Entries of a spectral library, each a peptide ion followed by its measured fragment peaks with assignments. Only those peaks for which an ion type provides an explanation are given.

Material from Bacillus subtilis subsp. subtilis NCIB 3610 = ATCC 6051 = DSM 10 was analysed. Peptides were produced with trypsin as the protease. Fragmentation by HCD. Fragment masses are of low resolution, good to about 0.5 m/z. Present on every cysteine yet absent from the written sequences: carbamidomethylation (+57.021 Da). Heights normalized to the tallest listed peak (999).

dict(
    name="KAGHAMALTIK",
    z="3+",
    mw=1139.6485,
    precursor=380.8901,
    x=np.array([233.21,298.75,334.36,361.15,390.70,394.17,432.21,442.84,465.20,471.52,474.31,497.85,506.90,545.31,546.31,667.19,676.35,747.39]),
    height=np.array([319,233,384,560,179,638,174,637,369,268,319,198,758,999,244,216,569,516]),
    assignment=["b5(2+)","b6(2+)","b7(2+)","y3","b8(2+)","b4","b9-H2O(2+)","y8(2+)","b5","y9(2+)","y4","b10(2+) or y10-H2O(2+)","y10(2+)","y5","y5 isotope","b7","y6","y7"]
)
Confidence: 0.99

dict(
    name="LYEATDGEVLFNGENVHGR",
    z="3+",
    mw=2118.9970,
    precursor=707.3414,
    x=np.array([232.20,249.19,277.16,369.19,370.17,406.20,441.76,468.21,582.24,621.62,711.30,714.81,768.26,769.30,822.88,858.30,865.35,882.37,883.52,1012.38,1029.42,1142.51]),
    height=np.array([253,999,356,256,62,96,42,77,122,88,42,101,212,122,108,101,56,342,223,48,366,286]),
    assignment=["y2","a2","b2","y3","y3 isotope","b3","y8(2+)","y4","y5","y11(2+)","y6","y13(2+)","y7","y7 isotope","y15(2+)","y16(2+)","y8-NH3","y8","y8 isotope","y9-NH3","y9","y10"]
)
Confidence: 0.99